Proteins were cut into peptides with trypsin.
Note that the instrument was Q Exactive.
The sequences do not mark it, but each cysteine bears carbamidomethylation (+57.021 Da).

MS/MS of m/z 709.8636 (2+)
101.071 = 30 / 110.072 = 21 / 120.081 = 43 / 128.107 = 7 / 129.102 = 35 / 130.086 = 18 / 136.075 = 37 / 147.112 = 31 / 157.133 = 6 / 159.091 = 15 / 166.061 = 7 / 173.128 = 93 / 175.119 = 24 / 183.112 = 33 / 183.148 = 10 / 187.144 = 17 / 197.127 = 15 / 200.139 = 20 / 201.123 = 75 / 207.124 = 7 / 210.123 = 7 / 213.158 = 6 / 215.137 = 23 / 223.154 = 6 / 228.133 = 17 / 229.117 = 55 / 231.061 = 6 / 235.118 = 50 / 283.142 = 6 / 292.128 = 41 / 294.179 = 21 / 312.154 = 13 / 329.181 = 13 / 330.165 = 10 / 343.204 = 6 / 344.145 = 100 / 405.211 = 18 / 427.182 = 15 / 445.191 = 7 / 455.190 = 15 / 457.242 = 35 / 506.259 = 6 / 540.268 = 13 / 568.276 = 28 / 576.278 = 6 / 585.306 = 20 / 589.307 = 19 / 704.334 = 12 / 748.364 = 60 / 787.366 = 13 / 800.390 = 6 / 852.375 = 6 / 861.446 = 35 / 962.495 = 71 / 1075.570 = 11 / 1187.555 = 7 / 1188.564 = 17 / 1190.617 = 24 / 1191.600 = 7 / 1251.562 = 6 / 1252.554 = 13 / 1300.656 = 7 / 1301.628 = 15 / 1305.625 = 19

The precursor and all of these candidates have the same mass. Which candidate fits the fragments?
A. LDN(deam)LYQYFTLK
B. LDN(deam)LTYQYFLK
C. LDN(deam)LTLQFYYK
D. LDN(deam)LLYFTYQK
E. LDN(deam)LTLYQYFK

Choice E (LDN(deam)LTLYQYFK). Per candidate, the matched b and y ions number 8 for A, 8 for B, 9 for C, 7 for D and 11 for E.

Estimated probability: 99%
Peak assignments: 101.071 (Imm-Q) | 120.081 (Imm-F) | 129.102 (y1-H2O) | 130.086 (y1-NH3) | 136.075 (Imm-Y) | 147.112 (y1) | 187.144 (int(LT-CO)) | 197.127 (int(LT-H2O)) | 201.123 (a2) | 215.137 (int(LT)) | 229.117 (b2) | 231.061 (int(DN(deam))) | 292.128 (int(YQ)) | 294.179 (y2) | 312.154 (int(N(deam)LT-H2O)) | 330.165 (int(N(deam)LT)) | 344.145 (b3) | 405.211 (int(LYQ)) | 445.191 (int(DN(deam)LT)) | 455.190 (int(YQY)) | 457.242 (y3) | 506.259 (int(TLYQ)) | 540.268 (b5-H2O) | 568.276 (y4-NH3) | 585.306 (y4) | 748.364 (y5) | 861.446 (y6) | 1075.570 (y8) | 1190.617 (y9) | 1305.625 (y10)